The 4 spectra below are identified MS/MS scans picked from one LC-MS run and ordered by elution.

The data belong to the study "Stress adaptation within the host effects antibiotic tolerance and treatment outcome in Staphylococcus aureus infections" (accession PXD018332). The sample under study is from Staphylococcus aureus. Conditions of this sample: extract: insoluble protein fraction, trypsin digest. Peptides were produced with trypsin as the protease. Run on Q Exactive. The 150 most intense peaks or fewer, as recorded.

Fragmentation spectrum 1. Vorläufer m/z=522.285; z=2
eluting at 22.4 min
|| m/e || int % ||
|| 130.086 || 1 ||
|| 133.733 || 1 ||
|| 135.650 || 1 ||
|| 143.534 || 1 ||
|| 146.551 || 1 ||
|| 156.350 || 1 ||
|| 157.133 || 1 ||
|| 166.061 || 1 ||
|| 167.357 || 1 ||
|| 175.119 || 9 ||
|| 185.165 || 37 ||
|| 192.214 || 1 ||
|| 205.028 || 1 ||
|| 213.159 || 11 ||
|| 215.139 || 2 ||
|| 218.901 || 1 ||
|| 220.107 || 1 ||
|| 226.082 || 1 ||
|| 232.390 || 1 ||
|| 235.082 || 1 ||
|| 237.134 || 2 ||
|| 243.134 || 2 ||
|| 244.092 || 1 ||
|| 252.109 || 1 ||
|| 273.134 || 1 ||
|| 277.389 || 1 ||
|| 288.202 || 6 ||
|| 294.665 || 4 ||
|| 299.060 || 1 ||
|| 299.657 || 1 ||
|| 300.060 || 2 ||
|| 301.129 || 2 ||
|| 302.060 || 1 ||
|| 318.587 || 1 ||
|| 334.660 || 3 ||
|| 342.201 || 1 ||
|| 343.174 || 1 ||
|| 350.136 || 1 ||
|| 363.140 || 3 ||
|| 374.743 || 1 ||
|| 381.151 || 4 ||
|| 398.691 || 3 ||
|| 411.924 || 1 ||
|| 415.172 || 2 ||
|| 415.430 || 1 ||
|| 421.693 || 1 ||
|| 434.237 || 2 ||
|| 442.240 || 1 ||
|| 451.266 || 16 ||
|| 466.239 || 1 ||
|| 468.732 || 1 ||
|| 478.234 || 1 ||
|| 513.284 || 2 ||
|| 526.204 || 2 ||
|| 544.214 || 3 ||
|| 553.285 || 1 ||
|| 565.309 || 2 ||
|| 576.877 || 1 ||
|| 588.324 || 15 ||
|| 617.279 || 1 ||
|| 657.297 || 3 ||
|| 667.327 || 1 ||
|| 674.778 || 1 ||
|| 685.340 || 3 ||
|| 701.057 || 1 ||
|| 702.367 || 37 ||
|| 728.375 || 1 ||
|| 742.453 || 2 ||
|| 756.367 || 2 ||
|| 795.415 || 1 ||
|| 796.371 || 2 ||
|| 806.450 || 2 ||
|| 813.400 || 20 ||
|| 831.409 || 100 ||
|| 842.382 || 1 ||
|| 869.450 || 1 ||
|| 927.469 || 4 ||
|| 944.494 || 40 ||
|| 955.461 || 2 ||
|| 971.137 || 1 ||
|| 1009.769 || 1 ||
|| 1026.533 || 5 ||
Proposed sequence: VIENHYIR [high, 99%]
Chemical formula: C47H74N14O13
Backbone bonds with an ion: 7 of 7
Species: Staphylococcus aureus
Measured neutral mass: 1042.555 Da
Stretches of unproven order: none
Assigned peaks: [(175.119, "y1"), (185.165, "a2"), (213.159, "b2"), (215.139, "internal IE-CO"), (226.082, "internal EN-H2O"), (243.134, "internal IE"), (244.092, "internal EN"), (252.109, "internal NH"), (273.134, "internal HY-CO"), (288.202, "y2"), (294.665, "y4++"), (301.129, "internal HY"), (342.201, "b3"), (343.174, "y5-NH3++"), (363.140, "internal ENH-H2O"), (381.151, "internal ENH"), (415.172, "internal NHY"), (434.237, "y3-NH3"), (451.266, "y3"), (513.284, "precursor-H2O++"), (544.214, "internal ENHY"), (588.324, "y4"), (685.340, "y5-NH3"), (702.367, "y5"), (728.375, "a6"), (756.367, "b6"), (813.400, "y6-H2O"), (831.409, "y6"), (869.450, "b7"), (927.469, "y7-NH3"), (944.494, "y7")]

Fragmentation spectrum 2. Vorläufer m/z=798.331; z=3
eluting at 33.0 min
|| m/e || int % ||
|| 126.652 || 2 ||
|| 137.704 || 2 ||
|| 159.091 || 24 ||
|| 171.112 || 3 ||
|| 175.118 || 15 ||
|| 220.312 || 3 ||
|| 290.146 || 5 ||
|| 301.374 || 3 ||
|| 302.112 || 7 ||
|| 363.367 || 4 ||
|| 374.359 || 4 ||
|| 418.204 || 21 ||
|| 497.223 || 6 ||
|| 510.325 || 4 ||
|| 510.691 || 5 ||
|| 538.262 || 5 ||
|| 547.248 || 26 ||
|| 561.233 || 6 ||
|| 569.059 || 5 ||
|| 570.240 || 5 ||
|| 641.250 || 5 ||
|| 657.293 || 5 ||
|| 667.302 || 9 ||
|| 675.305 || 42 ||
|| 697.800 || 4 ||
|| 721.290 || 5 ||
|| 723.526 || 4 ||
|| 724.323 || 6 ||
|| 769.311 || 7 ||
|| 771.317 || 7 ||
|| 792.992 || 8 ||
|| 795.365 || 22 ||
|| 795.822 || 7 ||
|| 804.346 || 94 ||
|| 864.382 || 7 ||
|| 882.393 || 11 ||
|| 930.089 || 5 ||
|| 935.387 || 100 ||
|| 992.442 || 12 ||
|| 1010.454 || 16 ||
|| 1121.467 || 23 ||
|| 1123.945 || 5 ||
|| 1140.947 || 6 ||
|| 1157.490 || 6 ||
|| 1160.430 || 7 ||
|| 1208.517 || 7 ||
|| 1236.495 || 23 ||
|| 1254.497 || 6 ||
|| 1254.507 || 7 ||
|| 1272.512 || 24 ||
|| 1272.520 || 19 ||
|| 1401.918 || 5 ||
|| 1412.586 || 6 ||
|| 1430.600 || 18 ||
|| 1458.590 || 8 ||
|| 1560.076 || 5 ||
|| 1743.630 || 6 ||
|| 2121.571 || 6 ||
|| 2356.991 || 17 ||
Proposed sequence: IGETHEGASQM[Oxidation]DWMEQEQDR [high, 99%]
Chemical formula: C96H145N29O39S2
Backbone bonds with an ion: 16 of 19
Measured neutral mass: 2391.971 Da
Stretches of unproven order: I1-G2, E3-H5
Assigned peaks: [(159.091, "immonium W"), (171.112, "b2"), (175.118, "y1"), (290.146, "y2"), (302.112, "internal DW"), (418.204, "y3"), (497.223, "b10-NH3++"), (538.262, "b5"), (547.248, "y4"), (561.233, "y8++"), (570.240, "b11-H2O++"), (657.293, "y5-H2O"), (667.302, "b6"), (675.305, "y5"), (721.290, "b13-NH3++"), (724.323, "b7"), (795.365, "b8"), (804.346, "y6"), (864.382, "b9-H2O"), (882.393, "b9"), (935.387, "y7"), (992.442, "b10-H2O"), (1010.454, "b10"), (1121.467, "y8"), (1157.490, "b11"), (1208.517, "b12-CH4SO"), (1236.495, "y9"), (1254.507, "b12-H2O"), (1272.520, "b12"), (1430.600, "a13"), (1458.590, "b13")]

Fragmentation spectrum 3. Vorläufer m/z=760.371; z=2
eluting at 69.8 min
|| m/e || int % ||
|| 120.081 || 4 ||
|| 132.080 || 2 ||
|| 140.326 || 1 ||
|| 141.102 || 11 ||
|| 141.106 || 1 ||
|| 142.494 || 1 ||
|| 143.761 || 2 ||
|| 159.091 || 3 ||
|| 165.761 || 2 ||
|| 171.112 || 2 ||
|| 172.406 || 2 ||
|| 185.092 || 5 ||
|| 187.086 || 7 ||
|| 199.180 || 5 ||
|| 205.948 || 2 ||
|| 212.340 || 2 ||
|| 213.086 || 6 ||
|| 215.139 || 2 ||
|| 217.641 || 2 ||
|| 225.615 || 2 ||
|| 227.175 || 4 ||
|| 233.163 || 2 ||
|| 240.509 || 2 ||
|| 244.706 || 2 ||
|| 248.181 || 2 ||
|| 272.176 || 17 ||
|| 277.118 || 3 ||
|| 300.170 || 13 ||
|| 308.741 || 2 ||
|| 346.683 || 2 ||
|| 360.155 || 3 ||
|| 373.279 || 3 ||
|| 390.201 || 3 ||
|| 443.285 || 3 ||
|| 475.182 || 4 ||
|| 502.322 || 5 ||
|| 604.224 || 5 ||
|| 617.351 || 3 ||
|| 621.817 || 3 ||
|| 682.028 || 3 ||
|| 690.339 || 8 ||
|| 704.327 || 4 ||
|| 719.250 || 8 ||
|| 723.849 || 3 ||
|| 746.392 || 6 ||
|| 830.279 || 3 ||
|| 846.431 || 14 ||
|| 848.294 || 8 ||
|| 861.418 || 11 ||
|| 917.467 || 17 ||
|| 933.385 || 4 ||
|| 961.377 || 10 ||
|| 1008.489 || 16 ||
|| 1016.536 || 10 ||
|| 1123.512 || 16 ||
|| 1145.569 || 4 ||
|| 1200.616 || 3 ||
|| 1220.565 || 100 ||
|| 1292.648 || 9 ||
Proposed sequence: LWPDFDEDELIK [high, 99%]
Chemical formula: C71H102N14O23
Backbone bonds with an ion: 8 of 11
Species: Staphylococcus aureus
Measured neutral mass: 1518.727 Da
Stretches of unproven order: L1-W2, L10-K12
Assigned peaks: [(120.081, "immonium F"), (159.091, "immonium W"), (185.092, "internal PD-CO"), (199.180, "internal LI-CO"), (213.086, "internal PD"), (227.175, "internal LI"), (272.176, "a2"), (300.170, "b2"), (360.155, "internal PDF"), (373.279, "y3"), (475.182, "internal PDFD"), (502.322, "y4"), (604.224, "internal PDFDE"), (617.351, "y5"), (719.250, "internal PDFDED"), (746.392, "y6"), (861.418, "y7"), (1008.489, "y8"), (1123.512, "y9"), (1220.565, "y10")]

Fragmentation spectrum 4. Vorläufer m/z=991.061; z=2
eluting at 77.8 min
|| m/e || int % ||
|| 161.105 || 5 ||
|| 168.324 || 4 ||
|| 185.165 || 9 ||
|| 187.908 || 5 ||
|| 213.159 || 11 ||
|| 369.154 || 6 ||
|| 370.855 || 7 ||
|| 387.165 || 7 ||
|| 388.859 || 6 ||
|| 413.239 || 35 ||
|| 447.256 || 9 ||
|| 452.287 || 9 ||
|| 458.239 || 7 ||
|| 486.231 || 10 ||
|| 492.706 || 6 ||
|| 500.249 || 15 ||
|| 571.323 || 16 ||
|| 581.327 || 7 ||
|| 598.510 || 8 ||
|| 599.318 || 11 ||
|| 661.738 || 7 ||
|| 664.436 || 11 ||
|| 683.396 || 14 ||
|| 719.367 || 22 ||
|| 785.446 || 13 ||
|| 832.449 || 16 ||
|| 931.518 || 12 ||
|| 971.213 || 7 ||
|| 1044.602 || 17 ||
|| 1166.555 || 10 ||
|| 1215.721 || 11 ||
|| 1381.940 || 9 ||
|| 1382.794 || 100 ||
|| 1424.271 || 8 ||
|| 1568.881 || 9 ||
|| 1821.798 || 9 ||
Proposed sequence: IVEAWPAGLIVLSGQSGVGK [fairly high, 90%]
Chemical formula: C91H149N23O26
Backbone bonds with an ion: 8 of 19
Species: Staphylococcus aureus
Measured neutral mass: 1980.107 Da
Stretches of unproven order: I1-V2, E3-A4, P6-L9, S13-Q15, S16-K20
Assigned peaks: [(185.165, "a2"), (213.159, "b2"), (369.154, "internal EAW-H2O"), (387.165, "internal EAW"), (413.239, "b4"), (447.256, "y5"), (452.287, "internal PAGLI"), (486.231, "internal VEAW"), (571.323, "a5"), (599.318, "b5"), (683.396, "y15-NH3++"), (719.367, "y8"), (832.449, "y9"), (931.518, "y10"), (1044.602, "y11"), (1382.794, "y15"), (1568.881, "y16")]